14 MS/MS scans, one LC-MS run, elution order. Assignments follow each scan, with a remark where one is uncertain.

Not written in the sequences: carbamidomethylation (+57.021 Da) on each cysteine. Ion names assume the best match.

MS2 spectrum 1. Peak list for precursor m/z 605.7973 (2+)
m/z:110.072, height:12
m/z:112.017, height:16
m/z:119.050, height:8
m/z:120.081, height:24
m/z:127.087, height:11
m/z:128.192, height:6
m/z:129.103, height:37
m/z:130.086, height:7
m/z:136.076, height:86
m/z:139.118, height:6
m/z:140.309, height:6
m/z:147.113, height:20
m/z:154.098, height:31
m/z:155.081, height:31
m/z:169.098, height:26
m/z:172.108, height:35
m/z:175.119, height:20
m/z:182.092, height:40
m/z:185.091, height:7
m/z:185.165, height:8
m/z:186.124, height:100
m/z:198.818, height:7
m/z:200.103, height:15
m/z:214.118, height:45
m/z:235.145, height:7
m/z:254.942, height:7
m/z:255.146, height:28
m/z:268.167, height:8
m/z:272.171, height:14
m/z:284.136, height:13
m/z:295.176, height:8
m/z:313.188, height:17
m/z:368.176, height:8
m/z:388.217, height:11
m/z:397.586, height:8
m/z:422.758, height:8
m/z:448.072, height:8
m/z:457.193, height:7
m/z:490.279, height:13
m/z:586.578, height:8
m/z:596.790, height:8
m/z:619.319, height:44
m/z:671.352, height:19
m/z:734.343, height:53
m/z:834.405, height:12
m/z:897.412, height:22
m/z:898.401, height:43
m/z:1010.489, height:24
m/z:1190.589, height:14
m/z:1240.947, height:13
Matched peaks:
mz,ion
136.076,immonium Y
734.343,y6
619.319,y5
182.092,b2-H2O
172.108,a2
255.146,y2-NH3
1010.489,y8
120.081,immonium F
897.412,y7
175.119,y1
313.188,b3
200.103,b2
272.171,y2
490.279,y4
596.790,parent-NH3²⁺
295.176,b3-H2O
Candidate: QAIYDEAFPR via the M+1 peak - high

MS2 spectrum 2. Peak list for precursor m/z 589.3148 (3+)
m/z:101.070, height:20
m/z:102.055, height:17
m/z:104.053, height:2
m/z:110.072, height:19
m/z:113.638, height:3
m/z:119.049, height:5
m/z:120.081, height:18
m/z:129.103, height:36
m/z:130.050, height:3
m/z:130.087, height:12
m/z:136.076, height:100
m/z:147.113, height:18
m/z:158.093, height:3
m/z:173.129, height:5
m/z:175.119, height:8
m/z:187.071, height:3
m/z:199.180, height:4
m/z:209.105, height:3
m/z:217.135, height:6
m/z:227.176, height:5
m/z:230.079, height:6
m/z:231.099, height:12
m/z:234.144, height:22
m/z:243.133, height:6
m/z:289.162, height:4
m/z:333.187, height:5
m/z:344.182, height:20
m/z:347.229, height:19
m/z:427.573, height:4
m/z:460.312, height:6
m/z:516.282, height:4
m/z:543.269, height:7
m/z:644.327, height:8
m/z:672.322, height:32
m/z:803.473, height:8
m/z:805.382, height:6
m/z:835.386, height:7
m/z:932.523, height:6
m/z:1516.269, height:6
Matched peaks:
mz,ion
136.076,immonium Y
129.103,y1-H2O
672.322,b6
234.144,y2
101.070,immonium Q
344.182,int(TEL)
347.229,y3
147.113,y1
102.055,immonium E
130.087,y1-NH3
231.099,int(TE)
803.473,y7
644.327,a6
835.386,b7
543.269,b5
460.312,y4
243.133,int(EL)
227.176,int(LI)
199.180,int(LI-CO)
187.071,int(GE)
Candidate: KLN(+0.98)GEEYQTELIISK - high

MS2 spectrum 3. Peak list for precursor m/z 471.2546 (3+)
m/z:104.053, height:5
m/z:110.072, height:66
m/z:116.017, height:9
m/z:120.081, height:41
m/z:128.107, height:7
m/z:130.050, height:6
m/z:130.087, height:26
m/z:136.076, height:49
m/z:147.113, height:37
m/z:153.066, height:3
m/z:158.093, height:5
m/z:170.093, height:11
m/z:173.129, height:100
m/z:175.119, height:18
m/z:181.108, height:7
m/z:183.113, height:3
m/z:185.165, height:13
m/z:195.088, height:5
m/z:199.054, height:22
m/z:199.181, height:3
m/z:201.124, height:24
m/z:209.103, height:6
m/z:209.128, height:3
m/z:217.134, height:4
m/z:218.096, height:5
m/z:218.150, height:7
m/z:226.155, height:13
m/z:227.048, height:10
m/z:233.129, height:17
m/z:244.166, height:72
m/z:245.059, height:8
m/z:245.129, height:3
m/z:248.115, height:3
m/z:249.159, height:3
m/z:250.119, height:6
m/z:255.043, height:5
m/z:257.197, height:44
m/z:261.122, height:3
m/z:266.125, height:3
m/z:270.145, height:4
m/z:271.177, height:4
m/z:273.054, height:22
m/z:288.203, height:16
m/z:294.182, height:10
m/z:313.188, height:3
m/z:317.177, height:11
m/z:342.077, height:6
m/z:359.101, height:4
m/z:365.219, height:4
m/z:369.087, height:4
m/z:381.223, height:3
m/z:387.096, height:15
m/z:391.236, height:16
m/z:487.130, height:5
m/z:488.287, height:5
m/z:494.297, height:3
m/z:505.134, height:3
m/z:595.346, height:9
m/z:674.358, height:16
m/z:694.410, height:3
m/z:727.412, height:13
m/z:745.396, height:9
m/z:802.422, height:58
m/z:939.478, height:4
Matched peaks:
mz,ion
173.129,a2
110.072,immonium H
802.422,y7
201.124,b2
175.119,y1
288.203,y2
674.358,y5
745.396,y6
158.093,y1-NH3
488.287,y4
939.478,y8
271.177,y2-NH3
183.113,b2-H2O
209.128,y3²⁺
266.125,int(AHG)
Candidate: SLLSAHGAWAELR via the M+1 peak - very high

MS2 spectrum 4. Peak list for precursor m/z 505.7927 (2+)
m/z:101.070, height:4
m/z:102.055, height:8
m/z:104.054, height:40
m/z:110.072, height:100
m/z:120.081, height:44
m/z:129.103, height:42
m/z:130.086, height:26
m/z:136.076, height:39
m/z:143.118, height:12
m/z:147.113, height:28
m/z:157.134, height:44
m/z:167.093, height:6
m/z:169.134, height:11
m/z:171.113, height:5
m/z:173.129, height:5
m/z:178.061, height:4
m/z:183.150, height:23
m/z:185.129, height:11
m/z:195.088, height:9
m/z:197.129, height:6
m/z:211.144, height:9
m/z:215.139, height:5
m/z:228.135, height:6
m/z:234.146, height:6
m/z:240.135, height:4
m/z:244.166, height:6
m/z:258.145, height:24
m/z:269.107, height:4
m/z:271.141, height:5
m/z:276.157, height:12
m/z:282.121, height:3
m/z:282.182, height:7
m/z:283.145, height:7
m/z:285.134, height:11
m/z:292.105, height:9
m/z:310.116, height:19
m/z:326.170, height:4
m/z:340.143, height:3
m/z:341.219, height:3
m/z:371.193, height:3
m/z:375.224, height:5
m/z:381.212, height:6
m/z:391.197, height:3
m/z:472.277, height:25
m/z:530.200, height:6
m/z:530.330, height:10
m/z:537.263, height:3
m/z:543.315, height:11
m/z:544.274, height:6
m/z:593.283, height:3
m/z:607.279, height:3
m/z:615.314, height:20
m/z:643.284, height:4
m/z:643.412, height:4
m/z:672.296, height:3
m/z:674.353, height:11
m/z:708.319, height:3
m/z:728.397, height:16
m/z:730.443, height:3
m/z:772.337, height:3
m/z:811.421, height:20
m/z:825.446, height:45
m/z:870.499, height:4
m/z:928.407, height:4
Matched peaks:
mz,ion
825.446,y7
157.134,a2
120.081,immonium F
129.103,y1-H2O
136.076,immonium Y
147.113,y1
130.086,y1-NH3
615.314,y5
728.397,y6
185.129,b2
282.182,b3
234.146,y2
544.274,y4
381.212,y3
Candidate: ALPLAYFSK via the M+1 peak - very high

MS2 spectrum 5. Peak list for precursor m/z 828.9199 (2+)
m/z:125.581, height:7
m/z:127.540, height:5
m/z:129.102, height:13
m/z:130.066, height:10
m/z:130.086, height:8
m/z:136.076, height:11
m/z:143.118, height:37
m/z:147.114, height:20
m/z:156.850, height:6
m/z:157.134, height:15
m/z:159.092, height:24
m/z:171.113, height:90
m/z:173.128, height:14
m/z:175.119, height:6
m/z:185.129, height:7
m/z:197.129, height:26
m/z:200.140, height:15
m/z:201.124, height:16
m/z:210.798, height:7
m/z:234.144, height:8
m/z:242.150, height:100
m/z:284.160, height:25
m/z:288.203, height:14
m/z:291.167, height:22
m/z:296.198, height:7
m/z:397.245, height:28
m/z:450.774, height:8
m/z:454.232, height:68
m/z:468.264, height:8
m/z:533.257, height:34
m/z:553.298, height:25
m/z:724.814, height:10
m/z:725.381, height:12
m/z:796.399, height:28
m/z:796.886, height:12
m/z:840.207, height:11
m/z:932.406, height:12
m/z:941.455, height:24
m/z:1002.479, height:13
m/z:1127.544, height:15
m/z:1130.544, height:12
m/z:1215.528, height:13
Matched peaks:
mz,ion
242.150,b3
171.113,b2
454.232,y4
143.118,a2
553.298,y5
941.455,y9
159.092,immonium W
291.167,y3
147.114,y1
201.124,int(LS)
1127.544,y10
157.134,int(LA-CO)
173.128,int(LS-CO)
129.102,y1-H2O
725.381,y7
136.076,immonium Y
234.144,y2
130.086,y1-NH3
185.129,int(LA)
Candidate: GLALSSWSETAVYGSK via the M+1 peak - very high

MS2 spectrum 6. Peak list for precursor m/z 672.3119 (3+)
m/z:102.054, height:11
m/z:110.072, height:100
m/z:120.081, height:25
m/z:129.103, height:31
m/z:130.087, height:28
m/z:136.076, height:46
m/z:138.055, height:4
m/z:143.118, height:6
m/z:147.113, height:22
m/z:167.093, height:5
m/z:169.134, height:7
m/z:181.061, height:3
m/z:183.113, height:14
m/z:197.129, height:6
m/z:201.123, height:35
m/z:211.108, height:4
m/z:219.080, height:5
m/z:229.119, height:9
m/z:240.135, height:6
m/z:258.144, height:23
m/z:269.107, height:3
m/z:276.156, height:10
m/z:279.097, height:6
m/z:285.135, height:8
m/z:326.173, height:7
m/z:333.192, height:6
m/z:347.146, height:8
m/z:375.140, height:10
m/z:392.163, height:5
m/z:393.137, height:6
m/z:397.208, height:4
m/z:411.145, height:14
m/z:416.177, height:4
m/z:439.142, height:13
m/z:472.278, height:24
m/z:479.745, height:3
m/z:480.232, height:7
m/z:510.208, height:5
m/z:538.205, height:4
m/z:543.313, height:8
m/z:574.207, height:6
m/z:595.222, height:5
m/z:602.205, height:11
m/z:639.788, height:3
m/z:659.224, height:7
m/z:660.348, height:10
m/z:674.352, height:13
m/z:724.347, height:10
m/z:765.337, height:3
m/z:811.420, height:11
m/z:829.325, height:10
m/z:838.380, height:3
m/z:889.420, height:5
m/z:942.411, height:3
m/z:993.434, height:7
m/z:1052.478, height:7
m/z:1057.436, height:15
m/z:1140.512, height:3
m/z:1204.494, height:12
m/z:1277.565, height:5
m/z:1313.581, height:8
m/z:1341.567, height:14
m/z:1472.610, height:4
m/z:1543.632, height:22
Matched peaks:
mz,ion
110.072,immonium H
136.076,immonium Y
201.123,int(ID-CO)
129.103,y1-H2O
130.087,y1-NH3
120.081,immonium F
472.278,y4
258.144,y2-H2O
147.113,y1
1543.632,b14
1057.436,b10
1341.567,b12
411.145,a4
439.142,b4
674.352,y6
1204.494,b11
102.054,immonium E
602.205,b5
811.420,y7
375.140,b4-CH4SO
276.156,y2
829.325,b8
229.119,int(ID)
543.313,y5
1313.581,a12
285.135,int(FH)
659.224,b6
169.134,int(PV-CO)
326.173,int(PVE)
574.207,a5
197.129,int(PV)
595.222,b6-CH4SO
1277.565,b12-CH4SO
538.205,b5-CH4SO
397.208,y7-H2O²⁺
416.177,int(FHM)
1472.610,b13
479.745,y8²⁺
181.061,b2-CH4SO
765.337,b8-CH4SO
942.411,b9
1140.512,b11-CH4SO
269.107,int(HM)
Candidate: M(+15.99)N(-17.03)GHYGLGIDFHMAPVEK - moderate

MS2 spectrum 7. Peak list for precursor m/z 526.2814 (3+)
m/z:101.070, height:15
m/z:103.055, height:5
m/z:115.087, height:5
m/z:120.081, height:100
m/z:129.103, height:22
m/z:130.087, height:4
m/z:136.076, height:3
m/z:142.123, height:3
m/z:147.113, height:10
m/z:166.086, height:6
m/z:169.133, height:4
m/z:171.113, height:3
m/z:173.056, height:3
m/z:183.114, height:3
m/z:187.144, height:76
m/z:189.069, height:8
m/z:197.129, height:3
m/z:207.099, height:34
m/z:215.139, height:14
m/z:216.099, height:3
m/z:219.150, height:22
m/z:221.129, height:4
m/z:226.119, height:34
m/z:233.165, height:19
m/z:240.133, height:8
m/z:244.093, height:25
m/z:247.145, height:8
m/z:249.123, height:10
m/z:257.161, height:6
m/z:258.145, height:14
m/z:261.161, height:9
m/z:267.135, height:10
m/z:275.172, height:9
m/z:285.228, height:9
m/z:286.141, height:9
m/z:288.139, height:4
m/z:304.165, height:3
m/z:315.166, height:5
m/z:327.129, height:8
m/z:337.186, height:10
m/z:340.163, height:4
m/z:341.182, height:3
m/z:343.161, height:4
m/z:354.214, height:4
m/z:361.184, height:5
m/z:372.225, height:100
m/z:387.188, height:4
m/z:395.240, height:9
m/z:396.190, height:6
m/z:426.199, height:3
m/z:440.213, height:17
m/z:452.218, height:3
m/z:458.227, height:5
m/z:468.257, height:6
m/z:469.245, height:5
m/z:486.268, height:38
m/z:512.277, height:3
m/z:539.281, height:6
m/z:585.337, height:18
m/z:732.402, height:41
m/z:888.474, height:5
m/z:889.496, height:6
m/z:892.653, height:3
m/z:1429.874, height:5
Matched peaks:
mz,ion
372.225,y3
120.081,immonium F
187.144,a2
732.402,y6
486.268,y4
226.119,int(PQ)
244.093,int(GDA)
219.150,int(VF-CO)
129.103,y1-H2O
585.337,y5
440.213,b5-H2O
101.070,immonium Q
215.139,b2
258.145,y2-NH3
147.113,y1
286.141,int(IGD)
275.172,y2
189.069,int(MG)
247.145,int(VF)
539.281,b6-H2O
468.257,y4-H2O
257.161,y2-H2O
458.227,b5
469.245,y4-NH3
288.139,int(VMG)
387.188,b4
354.214,y3-H2O
343.161,int(GDAV)
130.087,y1-NH3
340.163,int(NPQ)
173.056,int(GD)
197.129,b2-H2O
171.113,int(IG)
304.165,int(GVF)
Candidate: TIGDAVMGVFVNPQK via the M+1 peak - very high

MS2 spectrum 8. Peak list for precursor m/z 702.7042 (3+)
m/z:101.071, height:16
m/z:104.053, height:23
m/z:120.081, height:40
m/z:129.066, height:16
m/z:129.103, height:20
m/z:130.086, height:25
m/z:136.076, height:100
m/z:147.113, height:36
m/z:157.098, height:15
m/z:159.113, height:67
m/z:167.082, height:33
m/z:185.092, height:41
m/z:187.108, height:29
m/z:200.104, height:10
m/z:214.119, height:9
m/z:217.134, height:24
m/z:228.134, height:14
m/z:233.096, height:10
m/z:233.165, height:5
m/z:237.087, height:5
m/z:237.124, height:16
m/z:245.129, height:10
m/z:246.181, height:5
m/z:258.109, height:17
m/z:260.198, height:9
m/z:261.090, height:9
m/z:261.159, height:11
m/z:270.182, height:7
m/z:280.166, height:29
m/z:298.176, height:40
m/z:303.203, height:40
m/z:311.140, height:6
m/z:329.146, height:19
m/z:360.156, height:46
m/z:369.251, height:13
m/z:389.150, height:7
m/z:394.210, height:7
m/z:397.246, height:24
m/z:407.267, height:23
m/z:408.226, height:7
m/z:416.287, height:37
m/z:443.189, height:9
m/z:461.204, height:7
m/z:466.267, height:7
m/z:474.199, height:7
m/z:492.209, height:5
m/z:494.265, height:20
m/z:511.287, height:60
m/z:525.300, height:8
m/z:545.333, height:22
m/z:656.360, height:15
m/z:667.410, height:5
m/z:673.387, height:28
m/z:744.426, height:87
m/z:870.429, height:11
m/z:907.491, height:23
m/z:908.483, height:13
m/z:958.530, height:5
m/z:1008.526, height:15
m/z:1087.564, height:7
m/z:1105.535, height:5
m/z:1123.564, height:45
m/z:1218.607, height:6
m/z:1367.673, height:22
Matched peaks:
mz,ion
136.076,immonium Y
744.426,y7
511.287,int(PSIVN)
360.156,int(PFD)
1123.564,y10
185.092,int(PS)
303.203,y3
298.176,int(PSI)
120.081,immonium F
416.287,y4
147.113,y1
167.082,int(PS-H2O)
280.166,int(PSI-H2O)
673.387,y6
130.086,y1-NH3
397.246,int(VPSI)
217.134,int(PF-CO)
907.491,y8
1367.673,y12
545.333,y5
129.103,y1-H2O
329.146,int(AQE)
258.109,int(QE)
129.066,b2
101.071,a2
1008.526,y9
157.098,int(GV)
656.360,y6-NH3
228.134,b3
245.129,int(PF)
200.104,int(AQ)
214.119,int(VN)
525.300,b6
270.182,int(IGV)
394.210,b5-H2O
461.204,int(PFDT)
474.199,int(NPFD)
1105.535,y10-H2O
492.209,int(YAQE)
246.181,y2
Candidate: AGVPSIVNPFDTYAQEIGVK via the M+1 peak - very high

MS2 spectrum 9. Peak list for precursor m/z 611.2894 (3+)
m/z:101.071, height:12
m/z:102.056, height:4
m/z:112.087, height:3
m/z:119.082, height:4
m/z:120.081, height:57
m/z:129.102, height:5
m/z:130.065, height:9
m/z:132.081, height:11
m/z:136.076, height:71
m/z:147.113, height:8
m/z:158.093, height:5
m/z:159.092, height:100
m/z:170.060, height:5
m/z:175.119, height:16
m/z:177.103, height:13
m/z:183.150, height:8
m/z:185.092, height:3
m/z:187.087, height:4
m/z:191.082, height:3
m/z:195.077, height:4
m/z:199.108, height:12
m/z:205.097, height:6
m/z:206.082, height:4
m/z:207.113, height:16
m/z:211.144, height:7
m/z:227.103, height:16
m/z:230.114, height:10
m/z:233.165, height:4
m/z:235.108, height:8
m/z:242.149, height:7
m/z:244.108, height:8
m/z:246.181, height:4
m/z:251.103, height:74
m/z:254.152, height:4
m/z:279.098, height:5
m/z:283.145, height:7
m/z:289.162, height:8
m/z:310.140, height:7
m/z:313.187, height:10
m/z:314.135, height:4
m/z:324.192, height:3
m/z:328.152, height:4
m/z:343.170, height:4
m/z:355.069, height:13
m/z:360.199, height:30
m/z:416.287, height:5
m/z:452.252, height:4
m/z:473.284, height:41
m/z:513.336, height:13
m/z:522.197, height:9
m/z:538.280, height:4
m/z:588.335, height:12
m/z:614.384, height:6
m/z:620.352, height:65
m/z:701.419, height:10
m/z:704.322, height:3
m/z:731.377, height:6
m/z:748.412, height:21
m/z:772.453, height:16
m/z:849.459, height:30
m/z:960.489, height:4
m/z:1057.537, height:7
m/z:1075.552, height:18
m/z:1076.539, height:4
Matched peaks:
mz,ion
159.092,immonium W
251.103,a2
136.076,immonium Y
620.352,y5
120.081,immonium F
473.284,y4
360.199,y3
849.459,y7
748.412,y6
1075.552,y9
227.103,int(PE)
175.119,y1
207.113,int(FS-CO)
177.103,int(GF-CO)
101.071,immonium Q
199.108,int(PE-CO)
230.114,int(TQ)
522.197,b4
289.162,y2
235.108,int(FS)
244.108,int(WG)
1057.537,y9-H2O
310.140,int(PET-H2O)
205.097,int(GF)
731.377,y6-NH3
158.093,y1-NH3
279.098,b2
343.170,y3-NH3
102.056,immonium E
314.135,int(SPE)
538.280,y9²⁺
328.152,int(PET)
960.489,y8-H2O
185.092,int(SP)
112.087,immonium R-NH3
Candidate: DYWGFSPETQFLANR via the M+1 peak - very high

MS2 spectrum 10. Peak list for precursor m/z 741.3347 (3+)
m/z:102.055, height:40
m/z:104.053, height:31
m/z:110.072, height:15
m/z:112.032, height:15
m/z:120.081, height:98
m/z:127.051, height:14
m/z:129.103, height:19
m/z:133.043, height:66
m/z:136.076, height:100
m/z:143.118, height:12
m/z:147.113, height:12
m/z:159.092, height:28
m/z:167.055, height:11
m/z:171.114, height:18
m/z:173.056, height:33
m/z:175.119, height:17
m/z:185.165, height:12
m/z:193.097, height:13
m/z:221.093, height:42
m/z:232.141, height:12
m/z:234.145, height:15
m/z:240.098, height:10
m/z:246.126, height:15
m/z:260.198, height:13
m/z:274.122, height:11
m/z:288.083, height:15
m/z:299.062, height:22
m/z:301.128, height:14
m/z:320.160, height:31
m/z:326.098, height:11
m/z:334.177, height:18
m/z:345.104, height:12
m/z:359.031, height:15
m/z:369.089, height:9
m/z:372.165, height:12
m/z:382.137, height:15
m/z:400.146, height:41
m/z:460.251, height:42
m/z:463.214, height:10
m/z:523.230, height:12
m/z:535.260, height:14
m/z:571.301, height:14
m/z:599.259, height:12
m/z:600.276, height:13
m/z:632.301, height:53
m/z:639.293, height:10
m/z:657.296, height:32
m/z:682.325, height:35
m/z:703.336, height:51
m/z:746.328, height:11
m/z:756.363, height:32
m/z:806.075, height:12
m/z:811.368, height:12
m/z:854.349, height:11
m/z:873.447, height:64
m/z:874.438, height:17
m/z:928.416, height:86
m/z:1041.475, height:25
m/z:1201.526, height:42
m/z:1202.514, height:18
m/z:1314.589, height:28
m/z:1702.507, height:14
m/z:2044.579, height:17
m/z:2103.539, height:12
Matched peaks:
mz,ion
136.076,immonium Y
928.416,y9
133.043,immonium C(cam)
1201.526,y11
173.056,b2
756.363,y7
657.296,y6
104.053,immonium M
320.160,int(GYV)
129.103,y1-H2O
334.177,int(LGY)
288.083,b3
110.072,immonium H
234.145,y2
600.276,y5
345.104,b4
147.113,y1
463.214,y4
Candidate: N(+0.98)GDGMLGYVLCIGDVGHNDSK - very high

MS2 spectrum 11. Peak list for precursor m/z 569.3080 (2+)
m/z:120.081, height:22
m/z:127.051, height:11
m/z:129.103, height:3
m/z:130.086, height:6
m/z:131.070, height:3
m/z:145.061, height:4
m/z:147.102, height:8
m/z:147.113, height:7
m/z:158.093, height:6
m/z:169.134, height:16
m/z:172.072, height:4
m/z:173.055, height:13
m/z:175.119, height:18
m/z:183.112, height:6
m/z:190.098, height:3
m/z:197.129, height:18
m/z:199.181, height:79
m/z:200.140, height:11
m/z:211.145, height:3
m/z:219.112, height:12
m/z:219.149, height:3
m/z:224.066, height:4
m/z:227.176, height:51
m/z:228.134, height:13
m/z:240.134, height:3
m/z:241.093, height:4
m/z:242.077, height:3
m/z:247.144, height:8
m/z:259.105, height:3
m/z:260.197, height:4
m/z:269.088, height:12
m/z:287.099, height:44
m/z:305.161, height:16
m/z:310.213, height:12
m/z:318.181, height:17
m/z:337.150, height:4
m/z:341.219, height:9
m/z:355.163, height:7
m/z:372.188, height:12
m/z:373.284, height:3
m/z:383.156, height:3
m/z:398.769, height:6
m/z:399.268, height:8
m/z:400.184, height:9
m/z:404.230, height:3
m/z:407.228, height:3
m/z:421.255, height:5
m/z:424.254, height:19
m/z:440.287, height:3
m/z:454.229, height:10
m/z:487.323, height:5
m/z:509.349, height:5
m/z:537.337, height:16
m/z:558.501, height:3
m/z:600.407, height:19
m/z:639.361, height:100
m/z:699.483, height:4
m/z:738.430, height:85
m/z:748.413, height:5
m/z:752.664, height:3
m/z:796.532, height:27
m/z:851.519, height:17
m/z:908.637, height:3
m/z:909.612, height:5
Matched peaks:
mz,ion
639.361,y5
738.430,y6
287.099,b3
120.081,immonium F
175.119,y1
851.519,y7
318.181,int(VAF)
305.161,y2-NH3
173.055,b2
228.134,int(NL)
372.188,a4
219.112,int(AF)
269.088,b3-H2O
200.140,int(NL-CO)
400.184,b4
247.144,int(FV)
158.093,y1-NH3
421.255,y3
145.061,a2
172.072,int(GN)
259.105,a3
404.230,y3-NH3
383.156,b4-NH3
219.149,int(FV-CO)
Candidate: N(+0.98)GNLVAFVFR - high

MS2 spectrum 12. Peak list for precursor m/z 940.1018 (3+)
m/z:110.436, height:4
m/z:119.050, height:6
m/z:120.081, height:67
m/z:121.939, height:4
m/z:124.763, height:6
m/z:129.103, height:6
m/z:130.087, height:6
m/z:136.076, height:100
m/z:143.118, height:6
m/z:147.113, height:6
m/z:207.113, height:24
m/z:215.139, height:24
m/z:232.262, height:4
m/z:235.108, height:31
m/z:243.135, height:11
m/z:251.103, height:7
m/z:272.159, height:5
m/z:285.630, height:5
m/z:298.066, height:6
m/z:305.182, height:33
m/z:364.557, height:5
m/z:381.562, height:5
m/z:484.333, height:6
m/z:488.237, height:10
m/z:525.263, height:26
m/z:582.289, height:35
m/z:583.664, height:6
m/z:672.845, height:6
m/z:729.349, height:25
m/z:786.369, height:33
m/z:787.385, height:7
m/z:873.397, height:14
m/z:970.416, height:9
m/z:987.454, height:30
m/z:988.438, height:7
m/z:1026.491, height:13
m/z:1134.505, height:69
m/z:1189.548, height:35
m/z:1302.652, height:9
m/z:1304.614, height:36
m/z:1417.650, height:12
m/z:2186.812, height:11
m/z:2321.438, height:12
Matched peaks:
mz,ion
136.076,immonium Y
1134.505,y11
120.081,immonium F
1304.614,y13
582.289,y6
1189.548,y23-NH3²⁺
305.182,y3
786.369,y8
235.108,b2
987.454,y10
525.263,y5
729.349,y7
207.113,a2
873.397,y9
970.416,y10-NH3
147.113,y1
129.103,y1-H2O
130.087,y1-NH3
Candidate: YAADATSLINDDNFGIFNSGFGGYGTK via the M+3 peak - low; YAADATSLIN(+0.98)DDNFGIFNSGFGGYGTK via the M+2 peak - very low; YAADATSLINDDN(+0.98)FGIFNSGFGGYGTK via the M+2 peak - very low

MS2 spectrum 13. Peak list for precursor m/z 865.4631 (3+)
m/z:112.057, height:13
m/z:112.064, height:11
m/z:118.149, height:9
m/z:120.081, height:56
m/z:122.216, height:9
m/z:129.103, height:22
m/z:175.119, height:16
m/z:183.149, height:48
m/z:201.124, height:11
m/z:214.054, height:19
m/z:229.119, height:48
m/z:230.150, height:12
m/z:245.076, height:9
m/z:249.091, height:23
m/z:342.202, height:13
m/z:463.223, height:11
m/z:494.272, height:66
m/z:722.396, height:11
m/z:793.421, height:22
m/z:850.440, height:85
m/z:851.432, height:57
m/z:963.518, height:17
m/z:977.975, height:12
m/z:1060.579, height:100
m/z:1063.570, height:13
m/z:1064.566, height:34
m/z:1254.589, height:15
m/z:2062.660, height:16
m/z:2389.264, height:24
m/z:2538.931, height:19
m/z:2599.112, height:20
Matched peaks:
mz,ion
1060.579,y10
850.440,y8
494.272,y4
120.081,immonium F
229.119,int(EV)
249.091,b2
793.421,y7
963.518,y9
175.119,y1
342.202,int(LLD)
230.150,int(TK)
463.223,b4
201.124,int(EV-CO)
245.076,int(DE)
Candidate: TM(+15.99)ITKPEVFLLDEPLGALDAFTR via the M+1 peak - high

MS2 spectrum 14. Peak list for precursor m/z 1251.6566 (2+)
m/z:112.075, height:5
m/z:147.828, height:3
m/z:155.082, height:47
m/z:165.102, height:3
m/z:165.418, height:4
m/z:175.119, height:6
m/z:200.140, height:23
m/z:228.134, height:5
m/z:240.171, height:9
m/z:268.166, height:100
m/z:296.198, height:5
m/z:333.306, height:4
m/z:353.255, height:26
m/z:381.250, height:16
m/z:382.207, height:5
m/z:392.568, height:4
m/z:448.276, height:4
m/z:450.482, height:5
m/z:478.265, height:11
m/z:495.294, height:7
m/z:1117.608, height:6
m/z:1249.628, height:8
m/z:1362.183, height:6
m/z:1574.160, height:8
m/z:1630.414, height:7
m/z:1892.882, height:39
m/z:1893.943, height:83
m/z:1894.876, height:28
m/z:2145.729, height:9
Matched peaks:
mz,ion
268.166,int(IPG)
1893.943,y17
200.140,a2
381.250,int(IPGL)
478.265,b5-NH3
495.294,b5
175.119,y1
1117.608,y10
228.134,b2
382.207,b4
Candidate: NIPGLLPSSSTWMFAQNIANLAR via the M+1 peak - high

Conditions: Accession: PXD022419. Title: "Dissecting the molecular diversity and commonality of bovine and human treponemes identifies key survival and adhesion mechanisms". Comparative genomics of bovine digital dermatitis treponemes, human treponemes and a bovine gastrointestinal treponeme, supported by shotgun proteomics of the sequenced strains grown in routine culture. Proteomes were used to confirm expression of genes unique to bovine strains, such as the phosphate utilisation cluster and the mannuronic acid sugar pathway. Sample conditions: organism: Treponema pedis; material: cell pellet. The protein sample was treated with trypsin for digestion. Data were collected on Q Exactive.